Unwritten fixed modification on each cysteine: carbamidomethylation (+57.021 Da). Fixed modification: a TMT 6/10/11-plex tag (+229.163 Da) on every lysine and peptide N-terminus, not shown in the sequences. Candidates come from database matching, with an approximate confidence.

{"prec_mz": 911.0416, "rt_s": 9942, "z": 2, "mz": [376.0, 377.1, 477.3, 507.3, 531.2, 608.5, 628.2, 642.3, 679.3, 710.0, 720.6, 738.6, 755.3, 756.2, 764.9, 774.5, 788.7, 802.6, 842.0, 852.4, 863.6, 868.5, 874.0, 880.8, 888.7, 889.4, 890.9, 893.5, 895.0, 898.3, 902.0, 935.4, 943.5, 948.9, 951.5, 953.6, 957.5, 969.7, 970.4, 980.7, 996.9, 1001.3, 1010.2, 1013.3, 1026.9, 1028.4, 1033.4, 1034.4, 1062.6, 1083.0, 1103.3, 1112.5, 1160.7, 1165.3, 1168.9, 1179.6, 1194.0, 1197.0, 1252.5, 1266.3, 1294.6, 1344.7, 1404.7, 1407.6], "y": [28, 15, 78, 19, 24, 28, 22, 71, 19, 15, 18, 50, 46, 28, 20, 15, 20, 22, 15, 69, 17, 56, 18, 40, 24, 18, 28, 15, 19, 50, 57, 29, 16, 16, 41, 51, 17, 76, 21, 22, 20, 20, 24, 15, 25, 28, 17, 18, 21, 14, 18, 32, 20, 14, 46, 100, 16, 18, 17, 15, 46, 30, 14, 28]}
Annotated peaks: {"y2+ +TK": 477.3, "y4+ +YD": 755.3, "y5+ +P": 852.4, "y6+ +T": 953.6, "y8+ +IL": 1179.6, "y9+ +D": 1294.6, "y10+ +I": 1407.6, "b4+": 642.3, "b6+ +IL": 868.5, "b7+ +T": 969.7, "b10+ +PYD": 1344.7, "y6-H2O+": 935.4, "b7-H2O+": 951.5, "parent-H2O++": 902.0, "y4+ M+1": 756.2}
Peptide matches:
1. AIIDILTPYDTK	99%
PTMs: only the fixed ones
Formula: C79[13C]8H143N15[15N]2O24
Calculated monoisotopic mass: 1820.0701 Da
Precursor mass error: -0.8 ppm
Bond coverage: 7 of 11
From protein: Phosphatidylinositol 5-phosphate 4-kinase type-2 beta (PIP4K2B, P78356)
Taxon: Homo sapiens
Termini: one end was not made by the enzyme

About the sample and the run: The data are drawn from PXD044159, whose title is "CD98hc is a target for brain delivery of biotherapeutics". Sample origin: Homo sapiens. Protein cleavage by trypsin. Mass spectrometer Orbitrap Fusion, fragmentation CID. Low-resolution MS/MS; allow 0.5 m/z on fragment masses.